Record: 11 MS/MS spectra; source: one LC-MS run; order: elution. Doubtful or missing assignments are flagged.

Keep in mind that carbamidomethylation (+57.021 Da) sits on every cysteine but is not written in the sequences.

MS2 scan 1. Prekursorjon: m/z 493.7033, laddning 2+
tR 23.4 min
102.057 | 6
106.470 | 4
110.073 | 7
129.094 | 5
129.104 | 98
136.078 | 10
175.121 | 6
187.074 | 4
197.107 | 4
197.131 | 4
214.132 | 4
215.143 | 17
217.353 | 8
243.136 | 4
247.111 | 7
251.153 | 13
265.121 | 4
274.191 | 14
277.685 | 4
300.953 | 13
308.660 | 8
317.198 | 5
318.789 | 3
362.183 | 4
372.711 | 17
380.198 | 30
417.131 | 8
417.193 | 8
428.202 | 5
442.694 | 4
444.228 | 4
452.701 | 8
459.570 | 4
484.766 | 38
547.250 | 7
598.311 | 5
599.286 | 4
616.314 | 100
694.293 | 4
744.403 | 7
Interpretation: EYM(+15.99)DDAAR [fairly confident, 90%]
Interpreted peaks: {"175.121": "y1", "317.198": "y3", "547.250": "y5", "694.293": "y6", "102.057": "a1", "265.121": "a2", "136.078": "immonium Y"}

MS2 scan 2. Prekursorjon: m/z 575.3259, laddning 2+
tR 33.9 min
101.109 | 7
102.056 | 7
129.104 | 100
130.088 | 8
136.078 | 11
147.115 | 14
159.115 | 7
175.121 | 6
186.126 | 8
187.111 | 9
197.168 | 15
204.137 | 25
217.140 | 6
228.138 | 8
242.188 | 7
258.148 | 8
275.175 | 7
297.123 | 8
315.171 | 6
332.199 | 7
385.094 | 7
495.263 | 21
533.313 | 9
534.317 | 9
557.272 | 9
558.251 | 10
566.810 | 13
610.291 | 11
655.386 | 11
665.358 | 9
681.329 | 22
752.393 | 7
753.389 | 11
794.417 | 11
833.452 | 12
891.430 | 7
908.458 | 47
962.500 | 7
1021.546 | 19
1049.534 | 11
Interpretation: KINLADYQGK [confident, 99%]
From protein: Thiol peroxidase (tpx, A0AAW9K8T2)
Interpreted peaks: {"147.115": "y1", "204.137": "y2", "332.199": "y3", "495.263": "y4", "610.291": "y5", "681.329": "y6", "794.417": "y7", "908.458": "y8", "1021.546": "y9", "242.188": "b2", "655.386": "b6", "129.104": "y1-H2O", "130.088": "y1-NH3", "186.126": "y2-H2O", "187.111": "y2-NH3", "315.171": "y3-NH3", "891.430": "y8-NH3", "101.109": "a1", "566.810": "p-NH3++", "228.138": "IN internal", "136.078": "immonium Y"}

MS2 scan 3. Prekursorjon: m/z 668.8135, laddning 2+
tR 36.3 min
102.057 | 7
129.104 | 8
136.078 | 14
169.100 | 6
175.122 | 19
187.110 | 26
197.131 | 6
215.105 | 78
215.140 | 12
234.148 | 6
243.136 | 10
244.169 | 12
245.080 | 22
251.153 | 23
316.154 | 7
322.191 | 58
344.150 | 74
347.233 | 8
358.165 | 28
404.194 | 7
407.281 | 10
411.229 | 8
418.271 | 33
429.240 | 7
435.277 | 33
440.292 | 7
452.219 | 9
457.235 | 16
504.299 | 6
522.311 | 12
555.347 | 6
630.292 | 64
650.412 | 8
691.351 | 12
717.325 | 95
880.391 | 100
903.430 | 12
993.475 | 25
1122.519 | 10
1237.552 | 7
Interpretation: VDELYSPENDR [confident, 99%]
Interpreted peaks: {"175.122": "y1", "404.194": "y3", "630.292": "y5", "717.325": "y6", "880.391": "y7", "993.475": "y8", "1122.519": "y9", "1237.552": "y10", "215.105": "b2", "344.150": "b3", "457.235": "b4", "187.110": "a2", "316.154": "a3", "429.240": "a4", "215.140": "EL-CO internal", "243.136": "EL internal", "245.080": "DE internal", "358.165": "DEL internal", "102.057": "immonium E", "136.078": "immonium Y"}

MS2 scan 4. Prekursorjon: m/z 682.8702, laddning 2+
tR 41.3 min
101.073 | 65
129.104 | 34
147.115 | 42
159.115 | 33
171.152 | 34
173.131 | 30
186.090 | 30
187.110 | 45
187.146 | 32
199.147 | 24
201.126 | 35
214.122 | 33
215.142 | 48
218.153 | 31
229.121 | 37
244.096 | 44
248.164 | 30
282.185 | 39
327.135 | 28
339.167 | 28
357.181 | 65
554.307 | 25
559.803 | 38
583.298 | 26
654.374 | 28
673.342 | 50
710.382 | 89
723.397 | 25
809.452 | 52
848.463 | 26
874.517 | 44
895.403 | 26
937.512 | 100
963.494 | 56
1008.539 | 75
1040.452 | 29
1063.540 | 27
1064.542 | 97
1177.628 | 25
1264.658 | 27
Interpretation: IDQAGAVGYIETK [fairly confident, 90%]
From protein: Response regulator transcription factor (RAK27_15770, A0AAW9K7A6)
Interpreted peaks: {"147.115": "y1", "248.164": "y2", "710.382": "y6", "809.452": "y7", "937.512": "y9", "229.121": "b2", "357.181": "b3", "129.104": "y1-H2O", "559.803": "y11-H2O++", "339.167": "b3-H2O", "201.126": "a2", "101.073": "immonium Q"}

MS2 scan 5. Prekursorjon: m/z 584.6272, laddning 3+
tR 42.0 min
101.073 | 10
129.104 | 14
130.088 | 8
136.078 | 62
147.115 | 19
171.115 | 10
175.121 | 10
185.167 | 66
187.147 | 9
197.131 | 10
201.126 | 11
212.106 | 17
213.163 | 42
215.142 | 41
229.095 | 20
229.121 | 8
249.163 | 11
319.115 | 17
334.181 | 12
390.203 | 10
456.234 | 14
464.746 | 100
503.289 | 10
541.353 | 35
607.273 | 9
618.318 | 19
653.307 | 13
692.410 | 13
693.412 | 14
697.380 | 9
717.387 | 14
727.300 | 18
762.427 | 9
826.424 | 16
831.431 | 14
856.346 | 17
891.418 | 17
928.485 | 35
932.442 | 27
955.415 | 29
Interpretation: IGYLGTNTPIDHCYK [fairly confident, 90%]
From protein: Anaerobic ribonucleoside-triphosphate reductase (nrdD, A0AAW9K2U6)
Interpreted peaks: {"147.115": "y1", "607.273": "y4", "932.442": "y7", "653.307": "y11++", "171.115": "b2", "334.181": "b3", "129.104": "y1-H2O", "130.088": "y1-NH3", "136.078": "immonium Y"}

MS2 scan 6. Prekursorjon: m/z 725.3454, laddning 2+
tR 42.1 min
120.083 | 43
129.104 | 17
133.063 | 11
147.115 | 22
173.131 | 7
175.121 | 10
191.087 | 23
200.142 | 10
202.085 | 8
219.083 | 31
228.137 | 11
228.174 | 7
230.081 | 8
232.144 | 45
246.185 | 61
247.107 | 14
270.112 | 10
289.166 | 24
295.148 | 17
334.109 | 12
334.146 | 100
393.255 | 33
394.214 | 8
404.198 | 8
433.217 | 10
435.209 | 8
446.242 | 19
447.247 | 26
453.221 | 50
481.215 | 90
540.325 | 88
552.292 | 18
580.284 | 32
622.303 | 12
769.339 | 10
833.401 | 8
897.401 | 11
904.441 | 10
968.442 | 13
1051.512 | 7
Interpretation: QVIASNGMDLSSNN [tentative, 60%]
Interpreted peaks: {"133.063": "y1", "247.107": "y2", "228.137": "b2", "230.081": "y2-NH3", "200.142": "a2"}

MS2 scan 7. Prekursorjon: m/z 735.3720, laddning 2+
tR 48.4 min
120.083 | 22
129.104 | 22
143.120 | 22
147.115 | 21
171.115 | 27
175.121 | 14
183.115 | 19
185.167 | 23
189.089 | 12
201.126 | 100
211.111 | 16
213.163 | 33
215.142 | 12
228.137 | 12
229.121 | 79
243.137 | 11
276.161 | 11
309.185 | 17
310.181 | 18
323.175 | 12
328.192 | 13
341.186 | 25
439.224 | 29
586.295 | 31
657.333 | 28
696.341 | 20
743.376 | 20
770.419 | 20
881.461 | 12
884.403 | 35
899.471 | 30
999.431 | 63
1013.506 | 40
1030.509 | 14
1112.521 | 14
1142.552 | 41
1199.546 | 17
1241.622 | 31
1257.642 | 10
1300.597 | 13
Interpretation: EVVEDQLAFYEK [confident, 99%]
From protein: Tetratricopeptide repeat protein (RAK27_06075, A0AAW9JUD1)
Interpreted peaks: {"147.115": "y1", "276.161": "y2", "439.224": "y3", "586.295": "y4", "657.333": "y5", "770.419": "y6", "1013.506": "y8", "1142.552": "y9", "1241.622": "y10", "229.121": "b2", "328.192": "b3", "129.104": "y1-H2O", "211.111": "b2-H2O", "310.181": "b3-H2O", "201.126": "a2", "120.083": "immonium F"}
Probable co-eluting peptide: AVTSIDGMTSDFAR (2+, m/z 735.86): b2 171.115, y1 175.121, y6 696.341, y8 884.403, y9 999.431, y10 1112.521, y11 1199.546, y12 1300.597

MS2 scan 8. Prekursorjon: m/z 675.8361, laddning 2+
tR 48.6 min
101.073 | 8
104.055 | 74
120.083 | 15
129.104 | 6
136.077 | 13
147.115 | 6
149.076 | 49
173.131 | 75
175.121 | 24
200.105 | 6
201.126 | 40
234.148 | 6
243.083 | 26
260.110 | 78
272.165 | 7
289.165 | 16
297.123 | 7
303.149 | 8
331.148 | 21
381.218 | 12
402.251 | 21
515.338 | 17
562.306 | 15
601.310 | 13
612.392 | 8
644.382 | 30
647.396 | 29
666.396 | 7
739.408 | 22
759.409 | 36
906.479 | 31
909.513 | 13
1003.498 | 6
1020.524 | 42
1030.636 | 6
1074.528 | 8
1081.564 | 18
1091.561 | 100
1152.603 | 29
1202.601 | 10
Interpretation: MQANFDEIINR [confident, 99%]
From protein: cysteine-S-conjugate beta-lyase (RAK27_00025, A0AAW9JKG3)
Interpreted peaks: {"175.121": "y1", "289.165": "y2", "402.251": "y3", "515.338": "y4", "644.382": "y5", "759.409": "y6", "906.479": "y7", "1020.524": "y8", "1091.561": "y9", "260.110": "b2", "331.148": "b3", "1003.498": "y8-NH3", "1074.528": "y9-NH3", "1202.601": "y10-NH3", "601.310": "y10-H2O++", "243.083": "b2-NH3", "303.149": "a3", "200.105": "QA internal", "101.073": "immonium Q", "104.055": "immonium M", "120.083": "immonium F"}

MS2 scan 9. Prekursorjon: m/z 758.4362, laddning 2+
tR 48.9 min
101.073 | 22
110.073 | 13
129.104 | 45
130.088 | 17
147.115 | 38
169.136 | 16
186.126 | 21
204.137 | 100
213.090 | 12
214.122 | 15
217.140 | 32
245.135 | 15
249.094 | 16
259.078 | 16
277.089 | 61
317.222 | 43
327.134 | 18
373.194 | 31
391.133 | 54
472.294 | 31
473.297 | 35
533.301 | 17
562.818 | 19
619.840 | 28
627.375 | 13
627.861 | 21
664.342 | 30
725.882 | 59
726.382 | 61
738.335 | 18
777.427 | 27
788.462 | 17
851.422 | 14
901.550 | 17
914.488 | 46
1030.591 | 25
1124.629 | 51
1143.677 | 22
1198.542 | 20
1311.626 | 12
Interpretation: LMQLEIEEAALKK [confident, 99%]
Interpreted peaks: {"147.115": "y1", "788.462": "y7", "901.550": "y8", "1030.591": "y9", "1143.677": "y10", "245.135": "b2", "373.194": "b3", "129.104": "y1-H2O", "130.088": "y1-NH3", "627.861": "y11-NH3++", "217.140": "a2", "101.073": "immonium Q"}

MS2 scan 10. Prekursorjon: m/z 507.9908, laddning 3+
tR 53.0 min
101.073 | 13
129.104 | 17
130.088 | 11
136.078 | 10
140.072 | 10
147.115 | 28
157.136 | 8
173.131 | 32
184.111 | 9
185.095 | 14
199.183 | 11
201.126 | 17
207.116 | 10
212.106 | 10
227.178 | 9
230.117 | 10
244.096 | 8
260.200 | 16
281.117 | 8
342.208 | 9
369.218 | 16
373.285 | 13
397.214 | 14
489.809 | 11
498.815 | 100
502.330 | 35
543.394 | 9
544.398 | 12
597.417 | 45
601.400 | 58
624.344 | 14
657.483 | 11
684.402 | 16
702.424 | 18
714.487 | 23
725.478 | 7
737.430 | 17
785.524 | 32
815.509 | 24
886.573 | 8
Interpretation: LKEAELIQPLLVR [fairly confident, 90%]
From protein: Nuclease SbcCD subunit C (RAK27_05725, A0AAW9JS82)
Interpreted peaks: {"597.417": "y5", "725.478": "y6", "684.402": "b6"}

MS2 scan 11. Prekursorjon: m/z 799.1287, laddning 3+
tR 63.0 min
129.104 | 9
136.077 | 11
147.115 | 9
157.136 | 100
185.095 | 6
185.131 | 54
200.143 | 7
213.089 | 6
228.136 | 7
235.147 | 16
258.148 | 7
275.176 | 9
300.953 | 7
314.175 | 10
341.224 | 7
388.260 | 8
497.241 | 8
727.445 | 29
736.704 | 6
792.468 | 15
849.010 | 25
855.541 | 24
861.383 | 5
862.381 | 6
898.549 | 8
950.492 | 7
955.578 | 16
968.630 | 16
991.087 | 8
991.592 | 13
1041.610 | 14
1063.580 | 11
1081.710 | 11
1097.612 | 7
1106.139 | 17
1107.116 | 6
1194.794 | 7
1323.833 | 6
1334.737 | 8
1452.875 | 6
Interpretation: AIETANVLMEELLIKPEIIQK [fairly confident, 90%]
From protein: Histidine phosphatase family protein (RAK27_16470, A0AAW9K045)
Interpreted peaks: {"147.115": "y1", "275.176": "y2", "388.260": "y3", "727.445": "y6", "855.541": "y7", "968.630": "y8", "1081.710": "y9", "1194.794": "y10", "1323.833": "y11", "1452.875": "y12", "792.468": "y13++", "849.010": "y14++", "898.549": "y15++", "991.087": "y17++", "1041.610": "y18++", "1106.139": "y19++", "185.131": "b2", "314.175": "b3", "129.104": "y1-H2O", "258.148": "y2-NH3", "1097.612": "y19-NH3++", "157.136": "a2", "991.592": "y17++ isotope"}

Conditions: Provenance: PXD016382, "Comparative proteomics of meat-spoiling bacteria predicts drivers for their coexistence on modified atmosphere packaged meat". Conditions of this sample: material: bacterial cells; medium: meat simulation medium; time: exponential growth phase. Protein digestion was performed with trypsin. Acquired on Q Exactive HF-X with HCD.